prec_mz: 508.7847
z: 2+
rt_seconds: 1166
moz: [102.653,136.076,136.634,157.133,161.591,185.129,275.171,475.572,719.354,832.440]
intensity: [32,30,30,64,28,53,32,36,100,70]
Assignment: ALLSLEDQK, high, 90%
Molecular formula: C44H77N11O16
Calculated mass: 1015.5550 Da
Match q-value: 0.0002
Protein match: ParB/RepB/Spo0J family partition protein (CPZ25_013200, A0A4P9CBK7)
Taxon: Eubacterium maltosivorans
Neutral mass: 1015.555 Da
Residues whose order the peaks leave open: A1-L2, S4-D7, Q8-K9
Assigned peaks: 275.171 (y2); 719.354 (y6); 832.440 (y7); 185.129 (b2); 157.133 (a2)

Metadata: Sample: Eubacterium maltosivorans. Recorded for this sample: material: cells; medium: basal medium with 2.5 g/L peptone and 2.5 g/L yeast extract; time: late exponential phase. The peptides result from digestion with trypsin. Recorded with HCD fragmentation (instrument: Orbitrap Exploris 480).